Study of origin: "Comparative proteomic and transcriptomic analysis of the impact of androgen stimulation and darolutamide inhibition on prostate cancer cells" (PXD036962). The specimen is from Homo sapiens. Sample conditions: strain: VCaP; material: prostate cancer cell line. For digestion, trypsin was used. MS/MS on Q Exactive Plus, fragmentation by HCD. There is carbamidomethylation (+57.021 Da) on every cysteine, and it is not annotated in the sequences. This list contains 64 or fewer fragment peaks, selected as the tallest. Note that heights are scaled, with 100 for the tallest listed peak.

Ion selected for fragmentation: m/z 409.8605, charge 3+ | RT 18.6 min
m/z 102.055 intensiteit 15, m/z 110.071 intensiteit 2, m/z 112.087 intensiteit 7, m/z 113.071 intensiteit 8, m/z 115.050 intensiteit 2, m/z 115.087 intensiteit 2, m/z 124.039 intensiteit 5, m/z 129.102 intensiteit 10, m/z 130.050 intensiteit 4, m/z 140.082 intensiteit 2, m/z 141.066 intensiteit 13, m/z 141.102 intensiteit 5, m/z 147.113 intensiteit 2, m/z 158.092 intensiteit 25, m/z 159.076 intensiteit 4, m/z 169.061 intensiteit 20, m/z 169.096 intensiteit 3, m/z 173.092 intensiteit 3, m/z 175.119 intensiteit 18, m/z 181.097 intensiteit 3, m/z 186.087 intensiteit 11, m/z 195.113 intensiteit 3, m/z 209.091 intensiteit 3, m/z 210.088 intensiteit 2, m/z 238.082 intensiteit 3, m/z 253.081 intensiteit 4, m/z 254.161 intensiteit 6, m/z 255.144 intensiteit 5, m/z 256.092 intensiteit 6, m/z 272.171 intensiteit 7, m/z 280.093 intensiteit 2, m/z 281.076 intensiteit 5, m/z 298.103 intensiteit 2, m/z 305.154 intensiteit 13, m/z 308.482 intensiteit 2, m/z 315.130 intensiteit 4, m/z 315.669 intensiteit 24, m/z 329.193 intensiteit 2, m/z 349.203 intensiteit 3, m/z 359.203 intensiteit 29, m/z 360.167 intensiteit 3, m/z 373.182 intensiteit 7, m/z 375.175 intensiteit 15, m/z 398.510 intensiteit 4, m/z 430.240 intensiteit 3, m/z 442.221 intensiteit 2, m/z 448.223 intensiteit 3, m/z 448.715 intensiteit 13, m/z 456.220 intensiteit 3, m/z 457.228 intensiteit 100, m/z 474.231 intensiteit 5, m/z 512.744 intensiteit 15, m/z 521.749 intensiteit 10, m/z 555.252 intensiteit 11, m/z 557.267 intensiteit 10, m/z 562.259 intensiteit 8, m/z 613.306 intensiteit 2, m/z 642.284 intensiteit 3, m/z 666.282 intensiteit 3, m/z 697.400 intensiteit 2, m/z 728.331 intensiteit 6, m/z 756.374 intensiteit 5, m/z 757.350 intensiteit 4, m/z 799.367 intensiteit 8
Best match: NAEPADRDSPR (prob. 99%)
Modifications: none; Explained intensity: 73%; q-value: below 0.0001; Source protein: UDP-N-acetylhexosamine pyrophosphorylase-like protein 1 (UAP1L1, Q3KQV9); Order not fixed by the main ion series: P4-A5
Peak annotations:
  175.119 y1 +R
  272.171 y2 +P
  359.203 y3 +S
  474.231 y4 +D
  315.669 y5++ +R
  373.182 y6++ +D
  457.228 y8++ +PA
  305.154 y8+++
  521.749 y9++ +E
  557.267 y10++ +A
  186.087 b2 +NA
  315.130 b3 +E
  254.161 y2-H2O
  255.144 y2-NH3
  456.220 y4-H2O
  613.306 y5-NH3
  728.331 y6-NH3
  799.367 y7-NH3
  448.223 y8-H2O++
  448.715 y8-NH3++
  512.744 y9-H2O++
  169.061 b2-NH3
  298.103 b3-NH3
  158.092 a2
  141.102 int PA-CO
  169.096 int PA
  555.252 int PADRD
  642.284 int PADRDS
  102.055 imm(E)
  112.087 imm(R-NH3)